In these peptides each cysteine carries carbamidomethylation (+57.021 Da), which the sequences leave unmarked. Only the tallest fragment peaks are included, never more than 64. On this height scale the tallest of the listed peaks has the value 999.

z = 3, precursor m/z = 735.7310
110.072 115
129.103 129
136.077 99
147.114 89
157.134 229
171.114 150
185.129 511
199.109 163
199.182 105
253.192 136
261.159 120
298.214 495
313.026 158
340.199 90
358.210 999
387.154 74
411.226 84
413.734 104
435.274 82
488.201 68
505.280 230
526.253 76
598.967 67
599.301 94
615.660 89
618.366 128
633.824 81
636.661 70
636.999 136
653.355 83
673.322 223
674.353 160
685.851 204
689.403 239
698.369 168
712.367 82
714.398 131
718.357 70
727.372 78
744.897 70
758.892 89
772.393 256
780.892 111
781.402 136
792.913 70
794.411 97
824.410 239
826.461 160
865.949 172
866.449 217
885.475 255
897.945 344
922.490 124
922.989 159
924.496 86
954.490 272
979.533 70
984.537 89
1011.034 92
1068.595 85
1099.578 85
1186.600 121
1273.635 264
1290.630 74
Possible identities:
1. LAIIFSHM[Oxidation]HAELHALFPGGK (very strong, 99%)
Calculated mass: 2204.1565 Da | Error: +6.7 ppm | Explained intensity: 64% | Protein match: E3 ubiquitin-protein ligase CBL-C (CBLC, Q9ULV8) | Location: 124-143 | Organism: Homo sapiens | Observed mass: 2204.171 Da | Stretches of unproven order: L1-A2, M8-A10
Assigned peaks: 110.072 (imm. H); 129.103 (y1-H2O); 147.114 (y1); 157.134 (a2); 185.129 (b2); 261.159 (y3); 298.214 (b3); 340.199 (y4-H2O); 358.210 (y4); 413.734 (y8++); 435.274 (internal LHAL); 505.280 (y5); 618.366 (y6); 633.824 (b11++); 636.661 (y17+++); 636.999 (y17+++ 13C); 674.353 (y18+++); 689.403 (y7); 712.367 (y13++); 714.398 (parent-CH4SO+++); 758.892 (b13++); 780.892 (y14++); 794.411 (b14++); 824.410 (y15++); 826.461 (y8); 865.949 (y16-CH4SO++); 866.449 (y16-CH4SO++ 13C); 897.945 (y16++); 922.490 (y17-CH4SO++); 922.989 (y17-CH4SO++ 13C); 924.496 (b16++); 954.490 (y17++); 1011.034 (y18++); 1068.595 (y10)

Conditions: The biological material was derived from Homo sapiens. Digestion enzyme: trypsin. Precursors were fragmented using HCD.